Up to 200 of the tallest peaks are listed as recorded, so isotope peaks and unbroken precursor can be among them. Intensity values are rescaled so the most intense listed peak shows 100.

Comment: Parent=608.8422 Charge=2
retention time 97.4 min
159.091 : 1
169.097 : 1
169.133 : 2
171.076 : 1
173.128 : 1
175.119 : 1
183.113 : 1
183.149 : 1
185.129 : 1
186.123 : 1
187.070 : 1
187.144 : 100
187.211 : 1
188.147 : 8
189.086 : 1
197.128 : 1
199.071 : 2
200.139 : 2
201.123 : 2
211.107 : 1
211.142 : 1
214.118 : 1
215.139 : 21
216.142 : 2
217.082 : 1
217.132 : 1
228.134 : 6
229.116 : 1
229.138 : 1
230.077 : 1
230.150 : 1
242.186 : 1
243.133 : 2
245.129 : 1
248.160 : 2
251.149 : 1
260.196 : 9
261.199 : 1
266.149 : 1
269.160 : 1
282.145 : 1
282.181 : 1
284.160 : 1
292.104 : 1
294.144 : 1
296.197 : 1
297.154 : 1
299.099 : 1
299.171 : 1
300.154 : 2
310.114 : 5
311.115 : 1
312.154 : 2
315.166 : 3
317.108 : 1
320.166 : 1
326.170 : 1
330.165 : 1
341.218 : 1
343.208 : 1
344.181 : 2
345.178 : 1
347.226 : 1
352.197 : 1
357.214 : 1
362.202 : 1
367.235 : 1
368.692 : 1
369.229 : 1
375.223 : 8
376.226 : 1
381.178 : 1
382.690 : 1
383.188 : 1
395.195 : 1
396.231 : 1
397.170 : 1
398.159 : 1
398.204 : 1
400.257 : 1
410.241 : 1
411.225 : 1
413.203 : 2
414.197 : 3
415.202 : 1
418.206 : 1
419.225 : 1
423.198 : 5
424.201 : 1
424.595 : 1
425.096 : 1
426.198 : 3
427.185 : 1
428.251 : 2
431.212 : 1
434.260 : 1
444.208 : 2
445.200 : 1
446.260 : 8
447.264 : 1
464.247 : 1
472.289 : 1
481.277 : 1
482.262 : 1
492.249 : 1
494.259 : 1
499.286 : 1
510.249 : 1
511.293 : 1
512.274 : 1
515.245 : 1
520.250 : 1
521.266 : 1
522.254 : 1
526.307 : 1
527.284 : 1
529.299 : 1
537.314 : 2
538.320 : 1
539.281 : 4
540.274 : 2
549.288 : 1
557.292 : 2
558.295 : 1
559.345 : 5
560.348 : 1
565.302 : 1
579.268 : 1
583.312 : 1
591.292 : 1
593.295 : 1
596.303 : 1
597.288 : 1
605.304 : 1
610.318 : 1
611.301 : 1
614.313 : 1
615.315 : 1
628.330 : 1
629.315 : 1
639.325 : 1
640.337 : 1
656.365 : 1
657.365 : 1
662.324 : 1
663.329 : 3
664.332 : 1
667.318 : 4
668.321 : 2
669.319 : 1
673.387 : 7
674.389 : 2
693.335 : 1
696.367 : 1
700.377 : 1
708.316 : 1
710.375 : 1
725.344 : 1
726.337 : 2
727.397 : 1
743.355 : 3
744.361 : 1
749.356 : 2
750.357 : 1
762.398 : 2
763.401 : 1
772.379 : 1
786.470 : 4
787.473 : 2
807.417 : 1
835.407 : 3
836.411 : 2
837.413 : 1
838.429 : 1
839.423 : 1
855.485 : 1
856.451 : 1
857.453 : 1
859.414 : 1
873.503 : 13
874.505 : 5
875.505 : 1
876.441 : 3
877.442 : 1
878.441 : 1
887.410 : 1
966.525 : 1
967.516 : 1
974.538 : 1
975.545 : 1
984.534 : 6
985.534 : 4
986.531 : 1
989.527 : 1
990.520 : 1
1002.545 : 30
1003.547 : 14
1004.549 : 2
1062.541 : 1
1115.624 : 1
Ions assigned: 260.196 [y2 +LK], 375.223 [y3 +D], 446.260 [y4 +A], 559.345 [y5 +L], 673.387 [y6 +N], 786.470 [y7 +L], 873.503 [y8 +S], 1002.545 [y9 +E], 1115.624 [y10 +I], 215.139 [b2 +TI], 344.181 [b3 +E], 431.212 [b4 +S], 242.186 [y2-H2O], 357.214 [y3-H2O], 428.251 [y4-H2O], 656.365 [y6-NH3], 855.485 [y8-H2O], 984.534 [y9-H2O], 197.128 [b2-H2O], 326.170 [b3-H2O], 413.203 [b4-H2O], 187.144 [a2], 173.128 [internal SL-CO], 183.113 [internal SL-H2O], 185.129 [internal LA], 187.070 [internal AD], 189.086 [internal ES-CO], 199.071 [internal ES-H2O], 200.139 [internal LN-CO], 201.123 [internal SL], 217.082 [internal ES], 228.134 [internal LN], 229.116 [internal DL], 243.133 [internal IE], 297.154 [internal SLN-H2O], 299.171 [internal NLA], 300.154 [internal LAD], 312.154 [internal IES-H2O], 315.166 [internal SLN], 330.165 [internal IES], 341.218 [internal LNL], 414.197 [internal NLAD], 444.208 [internal ESLN], 188.147 [a2 isotope], 216.142 [b2 isotope], 229.138 [internal LN isotope], 261.199 [y2 isotope], 376.226 [y3 isotope], 415.202 [internal NLAD isotope], 447.264 [y4 isotope], 560.348 [y5 isotope], 657.365 [y6-NH3 isotope], 674.389 [y6 isotope], 787.473 [y7 isotope], 874.505 [y8 isotope], 875.505 [y8 2nd isotope], 985.534 [y9-H2O isotope], 986.531 [y9-H2O 2nd isotope], 1003.547 [y9 isotope], 1004.549 [y9 2nd isotope]
Peptide candidates:
* TIESLNLADLK, 99%
PTMs: none
Chemical formula: C53H93N13O19
Theoretical neutral mass: 1215.6711 Da
Mass error: -1.0 ppm
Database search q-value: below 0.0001
Source protein: Transcription termination factor Rho (rho, Q5LLM8)
Location: 2-12
Observed mass: 1215.670 Da
Likely co-fragmented peptide: DGHLPFPAINVNDSVTK, charge 3, m/z 608.65; its peaks: 248.160 [y2], 310.114 [b3], 347.226 [y3], 423.198 [b4], 434.260 [y4], 520.250 [b5], 549.288 [y5], 663.329 [y6], 667.318 [b6], 762.398 [y7], 835.407 [b8], 876.441 [y8], 989.527 [y9], 1062.541 [b10]

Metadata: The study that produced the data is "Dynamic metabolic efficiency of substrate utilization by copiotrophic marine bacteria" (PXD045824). Organisms in this study: Alteromonas macleodii and Ruegeria pomeroyi DSS-3. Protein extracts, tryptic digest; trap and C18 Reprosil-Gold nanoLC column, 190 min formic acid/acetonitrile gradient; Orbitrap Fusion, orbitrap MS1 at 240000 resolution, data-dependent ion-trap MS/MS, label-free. Sample details: strain: DSS-3; material: cells; medium: acetate. Proteins were digested with trypsin. Instrument: Orbitrap Fusion.